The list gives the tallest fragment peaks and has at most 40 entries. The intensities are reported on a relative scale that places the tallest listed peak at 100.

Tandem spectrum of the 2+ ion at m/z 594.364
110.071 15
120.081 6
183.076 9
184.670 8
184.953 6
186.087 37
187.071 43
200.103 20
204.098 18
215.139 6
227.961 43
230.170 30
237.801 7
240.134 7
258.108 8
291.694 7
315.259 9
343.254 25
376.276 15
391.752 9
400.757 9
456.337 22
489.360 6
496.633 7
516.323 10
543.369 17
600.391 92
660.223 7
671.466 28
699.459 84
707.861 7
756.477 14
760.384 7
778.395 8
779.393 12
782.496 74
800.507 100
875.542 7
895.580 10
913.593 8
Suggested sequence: (tmt)-LLSGVTIAQG - 99%
Elemental formula: C50[13C]4H95N12[15N]O16 | Intensity explained: 74% | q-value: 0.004 | Precursor neutral mass: 1186.713 Da | Stretches of unproven order: Q9-G10
Peaks accounted for:
y2-H2O	186.087
y2-NH3	187.071
internal-AQ	200.103
y2	204.098
internal-TI	215.139
tag ion	230.170
y3-NH3	258.108
a1	315.259
b1	343.254
b2	456.337
b3	543.369
b4	600.391
a5	671.466
b5	699.459
b6-H2O	782.496
b6	800.507
b7-H2O	895.580
b7	913.593

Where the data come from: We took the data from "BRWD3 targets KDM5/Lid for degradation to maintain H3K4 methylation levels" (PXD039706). The sample is from Drosophila melanogaster. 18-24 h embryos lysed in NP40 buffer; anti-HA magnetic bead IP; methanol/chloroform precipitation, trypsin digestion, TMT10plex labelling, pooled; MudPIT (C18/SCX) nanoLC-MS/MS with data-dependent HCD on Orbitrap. Experimental condition: material: embryos; time: 18-24 h after egg laying; extract: anti-HA immunoprecipitation; mixed conditions: BRWD3-HA IP and Oregon-R control IP, 3 replicates each. The enzyme used for digestion was trypsin. Mass spectrometer: Orbitrap Fusion. Fragmentation method: HCD.